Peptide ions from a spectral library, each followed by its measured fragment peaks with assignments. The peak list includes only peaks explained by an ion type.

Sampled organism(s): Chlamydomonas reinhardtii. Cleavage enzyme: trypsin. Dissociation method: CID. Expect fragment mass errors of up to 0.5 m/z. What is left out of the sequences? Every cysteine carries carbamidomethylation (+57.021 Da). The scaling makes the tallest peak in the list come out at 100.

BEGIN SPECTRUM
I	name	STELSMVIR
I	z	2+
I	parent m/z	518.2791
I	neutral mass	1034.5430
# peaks
175.2 (4) y1
189.1 (4) b2
288.3 (12) y2
300.2 (12) b3-H2O
318.2 (8) b3
387.3 (14) y3
413.3 (5) b4-H2O
424.4 (5) y7++
431.3 (14) b4
490.2 (8) a5
500.3 (24) b5-H2O or y4-H2O
509.6 (100) parent-H2O++
605.4 (40) y5
606.3 (11) y5 13C
718.4 (24) y6
719.4 (9) y6 13C
748.3 (6) b7
847.5 (27) y7
848.4 (13) y7 13C
861.4 (6) b8
END SPECTRUM
Assignment confidence: 0.99

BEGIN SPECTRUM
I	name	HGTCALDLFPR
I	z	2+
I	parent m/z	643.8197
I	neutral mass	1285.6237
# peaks
402.3 (8) y3-NH3
532.4 (30) y4
634.9 (100) parent-H2O++
755.3 (17) b7
987.5 (22) a9
991.5 (9) y8
1074.5 (9) y9-H2O
1092.6 (11) y9
1112.6 (9) b10
1149.6 (14) y10
END SPECTRUM
Assignment confidence: 0.99

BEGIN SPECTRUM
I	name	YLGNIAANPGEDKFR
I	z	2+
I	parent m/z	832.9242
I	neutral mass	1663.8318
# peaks
450.3 (14) y3
533.3 (9) a5
544.3 (10) b5-NH3
561.4 (12) b5
565.3 (9) y4
615.3 (10) b6-NH3
658.3 (7) y12-NH3++
686.4 (16) b7-NH3
703.4 (7) b7
751.4 (12) y6 or y14++
800.4 (22) b8-NH3
801.5 (9) b8-NH3 13C
817.4 (15) b8
823.7 (34) parent-H2O++
848.4 (90) y7
849.4 (25) y7 13C
962.5 (53) y8
963.4 (19) y8 13C
1033.5 (52) y9
1034.5 (21) y9 13C
1087.5 (11) y10-NH3
1104.6 (100) y10
1105.5 (35) y10 13C
1215.7 (10) b12
1217.6 (19) y11
1388.7 (9) y13
END SPECTRUM
Assignment confidence: 0.99

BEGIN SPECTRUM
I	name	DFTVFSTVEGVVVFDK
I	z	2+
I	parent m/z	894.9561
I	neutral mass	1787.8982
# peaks
409.4 (43) y3
508.5 (54) y4
607.6 (56) y5
763.6 (100) y7
764.7 (38) y7 13C
874.6 (35) y8-H2O
879.5 (45) b8-H2O
991.7 (49) y9
1026.6 (37) b9
1092.7 (36) y10
1179.7 (65) y11
1180.7 (31) y11 13C
1182.7 (51) b11
1281.7 (40) b12
1282.7 (27) b12 13C
1326.8 (91) y12
1327.7 (46) y12 13C
1380.8 (41) b13
END SPECTRUM
Assignment confidence: 0.99